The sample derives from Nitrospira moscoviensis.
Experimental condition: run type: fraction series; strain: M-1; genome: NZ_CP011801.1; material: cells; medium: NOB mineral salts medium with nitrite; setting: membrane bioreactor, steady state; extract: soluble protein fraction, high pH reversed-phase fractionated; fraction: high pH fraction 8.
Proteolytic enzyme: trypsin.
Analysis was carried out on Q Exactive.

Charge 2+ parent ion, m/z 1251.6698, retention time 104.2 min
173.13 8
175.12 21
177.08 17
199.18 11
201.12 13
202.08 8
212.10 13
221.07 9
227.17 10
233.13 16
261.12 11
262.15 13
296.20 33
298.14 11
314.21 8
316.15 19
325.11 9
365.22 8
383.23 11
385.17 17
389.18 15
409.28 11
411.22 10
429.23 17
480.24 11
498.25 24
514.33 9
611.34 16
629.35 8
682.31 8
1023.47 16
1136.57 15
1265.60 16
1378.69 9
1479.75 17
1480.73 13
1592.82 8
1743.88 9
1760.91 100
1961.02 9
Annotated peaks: 1760.91 y16, 296.20 b3-H2O, 175.12 y1, 316.15 int. LSD, 429.23 b4, 1479.75 y13, 611.34 b6-H2O, 1023.47 y9, 1265.60 y11, 1136.57 y10, 201.12 int. LS, 298.14 int. LSD-H2O, 199.18 a2, 383.23 int. PALT, 411.22 b4-H2O, 227.17 b2, 1961.02 y18, 1378.69 y12, 1743.88 y16-NH3, 314.21 b3, 173.13 int. LS-CO, 629.35 b6, 1592.82 y14, 682.31 y6
Interpretation: LLSDLSLPALTLEINNLGYTADR, probability 0.99
PTMs: none
Backbone bonds with an ion: 14 of 22
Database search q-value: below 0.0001
Source protein: Histidine--tRNA ligase (hisS, A0A0K2GJW2)
Taxon: Nitrospira moscoviensis
Precursor neutral mass: 2501.325 Da
Order taken from the database: P8-A9, N15-L17, G18-D22